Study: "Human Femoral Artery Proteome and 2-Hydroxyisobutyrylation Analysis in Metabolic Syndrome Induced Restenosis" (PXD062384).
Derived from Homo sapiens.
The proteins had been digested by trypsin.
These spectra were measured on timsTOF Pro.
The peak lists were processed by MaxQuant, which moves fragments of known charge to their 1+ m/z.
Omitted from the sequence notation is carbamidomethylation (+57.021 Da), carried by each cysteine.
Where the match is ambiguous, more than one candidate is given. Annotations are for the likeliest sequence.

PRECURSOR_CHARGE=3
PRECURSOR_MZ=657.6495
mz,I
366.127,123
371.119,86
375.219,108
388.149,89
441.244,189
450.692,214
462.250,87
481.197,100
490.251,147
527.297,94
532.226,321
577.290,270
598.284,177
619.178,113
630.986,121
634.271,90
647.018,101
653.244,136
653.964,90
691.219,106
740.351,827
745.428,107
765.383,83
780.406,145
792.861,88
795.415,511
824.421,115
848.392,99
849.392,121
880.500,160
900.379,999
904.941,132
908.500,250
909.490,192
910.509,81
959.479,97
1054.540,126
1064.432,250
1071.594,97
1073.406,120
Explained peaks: {"int(YSD)": 366.13, "y3": 375.22, "y7++": 450.69, "y4": 490.25, "b4": 527.30, "y8++": 532.23, "y5": 577.29, "y6": 740.35, "b7": 795.42, "b14++": 848.39, "a8": 880.50, "y7": 900.38, "b8": 908.50, "b9-NH3": 1054.54}
Match: YLIHGPNLYCYSDVEK (confidence 99%)
Chemical formula: C90H131N21O27S
Theoretical neutral mass: 1969.9244 Da
Precursor error: +1.2 ppm
Backbone bonds with an ion: 9 of 15
Protein match: Hemopexin (HPX, P02790)
Organism: Homo sapiens